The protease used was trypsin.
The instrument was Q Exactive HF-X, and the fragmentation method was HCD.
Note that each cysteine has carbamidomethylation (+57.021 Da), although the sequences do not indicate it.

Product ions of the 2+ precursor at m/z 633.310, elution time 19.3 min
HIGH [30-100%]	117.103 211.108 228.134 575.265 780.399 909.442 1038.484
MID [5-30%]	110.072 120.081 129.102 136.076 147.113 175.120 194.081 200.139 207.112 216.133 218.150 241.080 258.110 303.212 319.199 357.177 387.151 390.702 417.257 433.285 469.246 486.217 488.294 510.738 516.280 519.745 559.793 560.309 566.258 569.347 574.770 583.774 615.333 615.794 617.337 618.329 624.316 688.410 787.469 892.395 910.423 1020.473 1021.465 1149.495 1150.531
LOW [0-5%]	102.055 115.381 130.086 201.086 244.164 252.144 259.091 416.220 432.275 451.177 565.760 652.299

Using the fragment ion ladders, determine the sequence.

Converting the precursor at m/z 633.310 (2+) to neutral mass gives 1264.605 Da.

y series | from C-terminus | start H2O + H+ (19.018):
y1 147.113: +128.095 = K
y2 303.212: +156.099 = R
y3 417.257: +114.045 = N
y4 488.294: +71.037 = A
y5 617.337: +129.043 = E
y6 780.399: +163.062 = Y
y7 909.442: +129.043 = E
y8 1038.484: +129.042 = E
How far from the last y ion to MH+? 227.13 = a gap (could be A + R, or L/I + N, or Q + V, in either order)

b series, N-terminal end first, starting from the mass of a proton (1.007):
b2 228.134: +227.127 = a gap (could be A + R, or L/I + N, or Q + V, in either order)
b3 357.177: +129.043 = E
b4 486.217: +129.040 = E

Putting the steps together: [227.127 Da]EEYEANRK. This is not a full sequence.

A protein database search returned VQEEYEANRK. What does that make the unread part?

Gap 227.127 -> VQ (227.127)
The whole peptide comes to 1264.605 Da, against 1264.605 measured.

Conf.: 0.99
Annotation: 102.06 imm(E) | 129.10 y1-H2O | 130.09 y1-NH3 | 136.08 imm(Y) | 147.11 y1 | 200.14 a2 | 201.09 internal EA | 211.11 b2-NH3 | 228.13 b2 | 241.08 internal EE-H2O | 258.11 internal QE | 259.09 internal EE | 303.21 y2 | 357.18 b3 | 387.15 internal QEE | 390.70 y6++ | 417.26 y3 | 486.22 b4 | 488.29 y4 | 510.74 y8-H2O++ | 519.75 y8++ | 574.77 y9-H2O++ | 575.27 y9-NH3++ | 583.77 y9++ | 617.34 y5 | 780.40 y6 | 909.44 y7 | 1020.47 y8-H2O | 1021.47 y8-NH3 | 1038.48 y8